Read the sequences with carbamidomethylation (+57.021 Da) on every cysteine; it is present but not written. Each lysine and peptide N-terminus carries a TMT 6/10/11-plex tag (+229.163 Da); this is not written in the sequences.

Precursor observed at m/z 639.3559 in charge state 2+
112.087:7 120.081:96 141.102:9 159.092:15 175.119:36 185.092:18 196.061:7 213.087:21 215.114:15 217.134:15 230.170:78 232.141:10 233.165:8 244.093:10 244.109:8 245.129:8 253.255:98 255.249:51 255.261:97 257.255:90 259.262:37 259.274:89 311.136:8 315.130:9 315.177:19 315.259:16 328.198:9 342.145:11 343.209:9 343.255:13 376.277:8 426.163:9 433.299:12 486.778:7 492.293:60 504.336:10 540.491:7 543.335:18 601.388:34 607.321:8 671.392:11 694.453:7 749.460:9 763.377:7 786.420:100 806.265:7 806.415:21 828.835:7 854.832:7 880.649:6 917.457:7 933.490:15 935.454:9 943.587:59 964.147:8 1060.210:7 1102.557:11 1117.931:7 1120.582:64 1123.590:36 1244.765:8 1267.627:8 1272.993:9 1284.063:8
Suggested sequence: LEAQDFLGR
Posterior probability: 0.99
Formula: C54[13C]4H93N14[15N]O17; Calculated monoisotopic mass: 1276.6978 Da; Precursor mass error: -0.5 ppm; Share of listed intensity explained: 35%; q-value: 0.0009; Source protein: Copine-8 (MGAL_10B008809, A0A8B6FRD8); Position in protein: 97-105; Species: Mytilus galloprovincialis; Measured neutral mass: 1276.697 Da; Residues the ladder does not order: none
Peak assignments:
ion	m/z
b5	786.420
immonium F	120.081
tag ion	230.170
y4	492.293
y1	175.119
y7	806.415
b3	543.335
a1	315.259
b6	933.490
y2-NH3	215.114
b1	343.255
b4	671.392
y2	232.141
int. AQD	315.130
y8	935.454
y3-NH3	328.198
y5	607.321
y8-H2O	917.457
immonium R-NH3	112.087

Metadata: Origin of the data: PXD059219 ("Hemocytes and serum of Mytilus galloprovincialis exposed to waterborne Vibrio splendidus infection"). The sample was taken from Mytilus galloprovincialis. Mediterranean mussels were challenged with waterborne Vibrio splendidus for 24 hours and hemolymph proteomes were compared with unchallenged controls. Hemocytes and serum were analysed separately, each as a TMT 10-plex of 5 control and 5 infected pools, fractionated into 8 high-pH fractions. Recorded for this sample: run type: fraction series; material: hemocytes; tmt mix: 5 control and 5 Vibrio splendidus infected pools; fraction: high pH fraction 4. The proteins underwent trypsin digestion. Instrument | LTQ Orbitrap Elite.